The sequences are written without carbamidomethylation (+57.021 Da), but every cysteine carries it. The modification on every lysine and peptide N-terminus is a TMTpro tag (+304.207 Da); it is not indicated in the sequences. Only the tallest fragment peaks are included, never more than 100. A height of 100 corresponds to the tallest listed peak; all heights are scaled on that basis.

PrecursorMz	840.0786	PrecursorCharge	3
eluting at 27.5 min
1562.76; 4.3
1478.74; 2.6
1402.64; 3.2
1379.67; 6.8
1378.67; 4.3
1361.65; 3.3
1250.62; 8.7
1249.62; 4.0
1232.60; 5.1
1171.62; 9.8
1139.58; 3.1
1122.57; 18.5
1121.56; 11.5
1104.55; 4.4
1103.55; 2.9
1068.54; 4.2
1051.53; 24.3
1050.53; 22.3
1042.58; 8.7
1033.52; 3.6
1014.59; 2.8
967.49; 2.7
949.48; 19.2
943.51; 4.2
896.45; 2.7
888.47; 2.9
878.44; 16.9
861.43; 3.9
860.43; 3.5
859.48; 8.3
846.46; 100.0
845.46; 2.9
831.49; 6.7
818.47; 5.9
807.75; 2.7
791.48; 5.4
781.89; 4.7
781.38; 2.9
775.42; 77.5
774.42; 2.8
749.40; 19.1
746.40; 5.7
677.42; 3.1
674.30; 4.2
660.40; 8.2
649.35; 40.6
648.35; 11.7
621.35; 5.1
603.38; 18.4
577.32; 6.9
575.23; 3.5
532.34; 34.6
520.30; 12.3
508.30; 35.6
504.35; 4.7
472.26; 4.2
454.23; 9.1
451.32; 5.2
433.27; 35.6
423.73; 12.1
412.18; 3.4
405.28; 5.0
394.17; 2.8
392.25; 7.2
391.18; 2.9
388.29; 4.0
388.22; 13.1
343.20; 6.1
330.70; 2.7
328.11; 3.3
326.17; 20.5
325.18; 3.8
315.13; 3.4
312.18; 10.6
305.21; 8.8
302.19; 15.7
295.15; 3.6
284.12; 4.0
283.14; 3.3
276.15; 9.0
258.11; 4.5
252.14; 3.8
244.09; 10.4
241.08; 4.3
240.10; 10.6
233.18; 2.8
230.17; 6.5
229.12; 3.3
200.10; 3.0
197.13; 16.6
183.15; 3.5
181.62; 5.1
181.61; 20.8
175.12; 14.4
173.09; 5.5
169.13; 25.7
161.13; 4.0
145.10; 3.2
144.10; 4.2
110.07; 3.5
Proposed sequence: QVAGDAPVEQATAETAS[Phospho]PVHR
Confidence: 99%
Other candidates: none in contention
Monoisotopic mass: 2517.2185 Da
Precursor error: -1.8 ppm
Explained intensity: 66%
Protein: Ras-responsive element-binding protein 1 (RREB1, Q92766)
Position in protein: 1304-1324
Neutral mass: 2517.214 Da
Annotation: Imm-H 110.07, internal AT-CO 145.10, internal PV-CO 169.13, internal AT 173.09, y1+ 175.12, internal PV 197.13, internal QA 200.10, internal VE 229.12, internal EQ-H2O 240.10, internal AGD 244.09, internal EQ 258.11, internal DAP 284.12, y2-NH3+ 295.15, intact tag 305.21, y2+ 312.18, internal AGDA 315.13, internal PVE 326.17, a1+ 405.28, b1+ 433.27, internal PVEQ 454.23, a2+ 504.35, y4+ 508.30, b2+ 532.34, y5-H3PO4+ 577.32, b3+ 603.38, y6-H3PO4+ 648.35, b4+ 660.40, y7-H3PO4+ 749.40, b5+ 775.42, a6+ 818.47, b6+ 846.46, y8-H3PO4+ 878.44, b7+ 943.51, y9-H3PO4+ 949.48, a8+ 1014.59, b8+ 1042.58, y10-H3PO4+ 1050.53, y10-H3PO4+ 13C 1051.53, y11-H3PO4+ 1121.56, b9+ 1171.62, y12-H3PO4+ 1249.62, y13-H3PO4+ 1378.67, y13-H3PO4+ 13C 1379.67

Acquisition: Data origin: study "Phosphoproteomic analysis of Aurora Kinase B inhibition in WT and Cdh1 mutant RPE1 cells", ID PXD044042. The sample derives from Homo sapiens. The sample: strain: RPE1; material: cells; tmt mix: wild type and Cdh1 mutant, barasertib and untreated. Protein cleavage by trypsin. Fragmentation by HCD; spectra measured on Orbitrap Eclipse.